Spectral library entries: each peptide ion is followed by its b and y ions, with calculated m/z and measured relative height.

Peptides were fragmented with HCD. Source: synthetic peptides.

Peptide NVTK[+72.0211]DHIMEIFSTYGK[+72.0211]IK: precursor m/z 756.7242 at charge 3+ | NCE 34
#1 147.113;18 <y1>
#2 214.119;53 <b2>
#3 258.145;25 <b4++>
#4 260.197;20 <y2>
#5 315.166;6 <b3>
#6 340.703;2 <y5++>
#7 384.188;3 <b6++>
#8 440.730;4 <b7++>
#9 460.313;15 <y3>
#10 517.334;65 <y4>
#11 570.771;10 <b9++>
#12 627.313;3 <b10++>
#13 629.340;2 <y10++>
#14 630.309;4 <b5>
#15 680.398;57 <y5>
#16 767.368;22 <b6>
#17 781.445;45 <y6>
#18 819.932;5 <y13++>
#19 868.477;100 <y7>
#20 877.445;3 <y14++>
#21 880.452;26 <b7>
#22 977.503;3 <y15++>
#23 1011.493;17 <b8>
#24 1015.546;64 <y8>
#25 1028.027;28 <y16++>
#26 1128.630;20 <y9>
#27 1140.535;77 <b9>
#28 1253.620;30 <b10>
#29 1257.672;12 <y10>
#30 1388.713;29 <y11>
#31 1400.688;4 <b11>
#32 1501.797;10 <y12>

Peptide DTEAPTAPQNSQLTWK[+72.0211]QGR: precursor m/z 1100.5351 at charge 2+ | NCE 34
#1 175.119;11 <y1>
#2 217.082;6 <b2>
#3 232.140;11 <y2>
#4 346.124;11 <b3>
#5 360.199;14 <y3>
#6 417.162;6 <b4>
#7 560.315;18 <y4>
#8 686.299;8 <b7>
#9 746.394;13 <y5>
#10 757.889;12 <y12++>
#11 847.442;19 <y6>
#12 892.458;5 <y15++>
#13 960.526;12 <y7>
#14 1088.585;6 <y8>
#15 1175.617;11 <y9>
#16 1289.660;16 <y10>
#17 1417.718;5 <y11>
#18 1514.771;100 <y12>
#19 1585.808;8 <y13>
#20 1686.856;5 <y14>
#21 1783.909;17 <y15>

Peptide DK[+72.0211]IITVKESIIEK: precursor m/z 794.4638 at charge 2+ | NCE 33
#1 147.113;20 <y1>
#2 276.155;26 <y2>
#3 316.150;100 <b2>
#4 389.239;54 <y3>
#5 429.234;24 <b3>
#6 502.324;33 <y4>
#7 542.318;3 <b4>
#8 589.356;36 <y5>
#9 643.366;5 <b5>
#10 1272.777;21 <y11>

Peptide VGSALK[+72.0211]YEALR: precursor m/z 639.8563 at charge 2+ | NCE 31
#1 157.097;30 <b2>
#2 175.119;36 <y1>
#3 244.129;27 <b3>
#4 288.203;6 <y2>
#5 315.166;16 <b4>
#6 359.240;13 <y3>
#7 396.219;7 <b7++>
#8 426.235;8 <y6++>
#9 428.250;7 <b5>
#10 482.777;4 <y7++>
#11 488.283;27 <y4>
#12 518.295;5 <y8++>
#13 552.800;7 <b10++>
#14 628.366;11 <b6>
#15 651.346;87 <y5>
#16 791.430;2 <b7>
#17 851.462;100 <y6>
#18 920.472;1 <b8>
#19 964.546;47 <y7>
#20 1035.583;20 <y8>
#21 1122.615;10 <y9>
#22 1179.637;23 <y10>

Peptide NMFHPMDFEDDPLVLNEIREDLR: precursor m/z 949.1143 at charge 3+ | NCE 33
#1 175.119;14 <y1>
#2 246.091;16 <b2>
#3 288.203;100 <y2>
#4 393.159;20 <b3>
#5 401.233;2 <y6++>
#6 403.230;2 <y3>
#7 522.775;1 <y8++>
#8 530.218;22 <b4>
#9 532.273;1 <y4>
#10 690.255;2 <b11++>
#11 733.920;81 <y12++>
#12 738.782;1 <b12++>
#13 758.311;1 <b6>
#14 791.433;18 <y13++>
#15 801.458;2 <y6>
#16 848.947;5 <y14++>
#17 873.338;3 <b7>
#18 913.468;4 <y15++>
#19 987.002;11 <y16++>
#20 1020.407;1 <b8>
#21 1044.516;7 <y17++>
#22 1110.036;6 <y18++>
#23 1149.449;2 <b9>
#24 1158.562;86 <y19++>
#25 1222.057;1 <b20++>
#26 1227.092;7 <y20++>
#27 1256.696;1 <y10>
#28 1264.476;2 <b10>
#29 1279.570;7 <b21++>
#30 1300.626;2 <y21++>
#31 1379.503;9 <b11>
#32 1466.833;12 <y12>
#33 1581.859;2 <y13>

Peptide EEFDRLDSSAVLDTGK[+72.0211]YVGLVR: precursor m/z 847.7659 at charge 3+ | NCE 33
#1 175.119;42 <y1>
#2 259.092;7 <b2>
#3 274.187;16 <y2>
#4 387.271;11 <y3>
#5 444.293;78 <y4>
#6 453.774;3 <y7++>
#7 543.361;45 <y5>
#8 575.754;6 <b10++>
#9 625.288;5 <b11++>
#10 646.864;3 <y11++>
#11 677.289;6 <b5>
#12 706.425;76 <y6>
#13 790.373;4 <b6>
#14 905.400;20 <b7>
#15 906.541;26 <y7>
#16 963.562;83 <y8>
#17 992.432;3 <b8>
#18 1064.610;61 <y9>
#19 1079.464;12 <b9>
#20 1150.501;90 <b10>
#21 1179.637;100 <y10>
#22 1249.570;61 <b11>
#23 1292.721;39 <y11>
#24 1362.654;17 <b12>
#25 1391.789;5 <y12>
#26 1477.681;16 <b13>
#27 1635.750;9 <b15>